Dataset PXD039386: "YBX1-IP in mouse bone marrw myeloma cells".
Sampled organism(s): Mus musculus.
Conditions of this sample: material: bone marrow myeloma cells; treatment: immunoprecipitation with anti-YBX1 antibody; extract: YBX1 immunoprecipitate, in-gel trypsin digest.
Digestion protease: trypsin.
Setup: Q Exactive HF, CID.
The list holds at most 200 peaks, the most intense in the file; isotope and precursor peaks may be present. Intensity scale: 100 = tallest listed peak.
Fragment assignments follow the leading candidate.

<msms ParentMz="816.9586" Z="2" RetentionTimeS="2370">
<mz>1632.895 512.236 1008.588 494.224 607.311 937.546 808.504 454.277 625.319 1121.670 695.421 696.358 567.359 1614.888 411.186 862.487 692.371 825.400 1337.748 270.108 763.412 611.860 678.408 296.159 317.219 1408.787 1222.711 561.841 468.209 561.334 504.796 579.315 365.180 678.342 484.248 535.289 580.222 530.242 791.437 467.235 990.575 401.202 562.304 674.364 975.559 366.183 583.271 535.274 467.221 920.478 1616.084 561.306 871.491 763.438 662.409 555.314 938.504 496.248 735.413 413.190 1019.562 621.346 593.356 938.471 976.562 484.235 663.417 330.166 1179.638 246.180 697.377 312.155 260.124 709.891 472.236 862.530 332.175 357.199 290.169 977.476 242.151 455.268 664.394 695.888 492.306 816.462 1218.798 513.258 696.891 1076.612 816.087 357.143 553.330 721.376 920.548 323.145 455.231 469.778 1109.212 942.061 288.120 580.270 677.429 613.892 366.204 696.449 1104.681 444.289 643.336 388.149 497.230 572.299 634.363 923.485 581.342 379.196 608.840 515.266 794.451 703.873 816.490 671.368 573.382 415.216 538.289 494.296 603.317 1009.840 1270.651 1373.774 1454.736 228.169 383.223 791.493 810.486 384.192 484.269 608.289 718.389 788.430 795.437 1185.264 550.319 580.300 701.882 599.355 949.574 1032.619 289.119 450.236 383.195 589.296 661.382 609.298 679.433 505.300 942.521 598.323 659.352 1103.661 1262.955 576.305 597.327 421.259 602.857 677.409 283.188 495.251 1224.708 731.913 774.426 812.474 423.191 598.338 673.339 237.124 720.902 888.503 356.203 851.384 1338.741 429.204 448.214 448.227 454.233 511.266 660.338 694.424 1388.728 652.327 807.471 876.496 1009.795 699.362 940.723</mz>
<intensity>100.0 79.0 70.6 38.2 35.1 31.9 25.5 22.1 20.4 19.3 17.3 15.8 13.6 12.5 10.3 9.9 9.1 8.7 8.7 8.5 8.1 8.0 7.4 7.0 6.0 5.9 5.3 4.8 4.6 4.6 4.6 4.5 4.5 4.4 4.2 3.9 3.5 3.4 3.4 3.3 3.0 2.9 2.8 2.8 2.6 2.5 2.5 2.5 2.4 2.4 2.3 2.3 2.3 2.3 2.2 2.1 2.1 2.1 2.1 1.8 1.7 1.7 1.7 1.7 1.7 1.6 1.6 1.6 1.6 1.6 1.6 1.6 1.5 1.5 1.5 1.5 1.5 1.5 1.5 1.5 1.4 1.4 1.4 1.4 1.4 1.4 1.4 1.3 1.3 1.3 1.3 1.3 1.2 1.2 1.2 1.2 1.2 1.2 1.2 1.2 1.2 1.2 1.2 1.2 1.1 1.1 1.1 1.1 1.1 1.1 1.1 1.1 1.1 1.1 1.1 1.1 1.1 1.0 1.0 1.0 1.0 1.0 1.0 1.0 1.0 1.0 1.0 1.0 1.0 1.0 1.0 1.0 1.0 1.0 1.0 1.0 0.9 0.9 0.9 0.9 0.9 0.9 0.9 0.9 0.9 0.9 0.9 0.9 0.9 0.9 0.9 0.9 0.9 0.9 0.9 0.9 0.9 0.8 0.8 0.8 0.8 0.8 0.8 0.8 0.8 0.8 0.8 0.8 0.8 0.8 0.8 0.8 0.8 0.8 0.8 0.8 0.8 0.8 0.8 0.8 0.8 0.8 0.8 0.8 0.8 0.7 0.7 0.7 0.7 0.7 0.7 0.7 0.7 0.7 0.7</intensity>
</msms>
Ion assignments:
m/z 246.180: y2
m/z 317.219: y3
m/z 454.277: y4
m/z 567.359: y5
m/z 695.421: y6
m/z 808.504: y7
m/z 937.546: y8
m/z 1008.588: y9
m/z 504.796: y9²⁺
m/z 1121.670: y10
m/z 561.334: y10²⁺
m/z 1222.711: y11
m/z 611.860: y11²⁺
m/z 1337.748: y12
m/z 1408.787: y13
m/z 296.159: b3
m/z 411.186: b4
m/z 512.236: b5
m/z 625.319: b6
m/z 696.358: b7
m/z 825.400: b8
m/z 938.471: b9
m/z 1179.638: b11
m/z 228.169: y2-H2O
m/z 990.575: y9-H2O
m/z 1103.661: y10-H2O
m/z 602.857: y11-H2O²⁺
m/z 695.888: y13-H2O²⁺
m/z 494.224: b5-H2O
m/z 607.311: b6-H2O
m/z 608.289: b6-NH3
m/z 678.342: b7-H2O
m/z 920.478: b9-H2O
m/z 383.195: a4
m/z 597.327: a6
m/z 1632.895: parent
m/z 242.151: internal LQ
m/z 270.108: internal ADT-H2O
m/z 288.120: internal ADT
m/z 312.155: internal DTL-H2O
m/z 330.166: internal DTL
m/z 401.202: internal LADT
m/z 415.216: internal TLAE
m/z 505.300: y9²⁺ isotope
m/z 1338.741: y12 isotope
Peptide candidates: {"(pyro)-QLADTLAELQLHAVK": "very strong, 99%"}
Modified residues: cyclisation to pyroglutamate on the N-terminus; Explained intensity: 70%; Backbone bonds with an ion: 12 of 14; Protein's organism: Mus musculus; Measured neutral mass: 1631.903 Da; Order not fixed by the main ion series: Q1-L2, V14-K15